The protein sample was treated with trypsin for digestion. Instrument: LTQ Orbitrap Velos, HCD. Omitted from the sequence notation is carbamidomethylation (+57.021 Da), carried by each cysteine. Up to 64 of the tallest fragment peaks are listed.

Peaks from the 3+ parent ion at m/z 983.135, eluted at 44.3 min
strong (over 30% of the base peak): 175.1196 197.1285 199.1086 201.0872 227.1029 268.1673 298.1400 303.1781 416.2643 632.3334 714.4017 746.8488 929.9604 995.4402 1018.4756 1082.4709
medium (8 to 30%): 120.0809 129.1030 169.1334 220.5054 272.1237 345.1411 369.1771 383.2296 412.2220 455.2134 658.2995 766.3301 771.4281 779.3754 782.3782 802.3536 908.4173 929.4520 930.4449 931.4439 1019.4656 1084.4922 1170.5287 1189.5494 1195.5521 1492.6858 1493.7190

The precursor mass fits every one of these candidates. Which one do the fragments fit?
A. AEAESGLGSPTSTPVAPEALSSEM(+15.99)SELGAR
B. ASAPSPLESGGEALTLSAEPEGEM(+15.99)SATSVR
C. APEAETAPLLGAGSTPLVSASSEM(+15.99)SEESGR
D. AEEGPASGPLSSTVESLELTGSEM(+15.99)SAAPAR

A

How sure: 0.99
Fragment matches: 169.1334 [internal PV-28], 175.1196 [y1], 197.1285 [internal PV], 199.1086 [internal PT], 201.0872 [b2], 227.1029 [internal PE], 268.1673 [internal PVA], 272.1237 [b3], 298.1400 [internal APE], 303.1781 [y3], 345.1411 [internal AESG], 369.1771 [internal APEA], 416.2643 [y4], 632.3334 [y6], 658.2995 [b7], 746.8488 [y14^2], 779.3754 [y7], 782.3782 [y15^2], 802.3536 [b9], 908.4173 [y8], 931.4439 [y9-64], 995.4402 [y9], 1018.4756 [y10-64], 1082.4709 [y10], 1170.5287 [b13-18], 1195.5521 [y11], 1492.6858 [y14]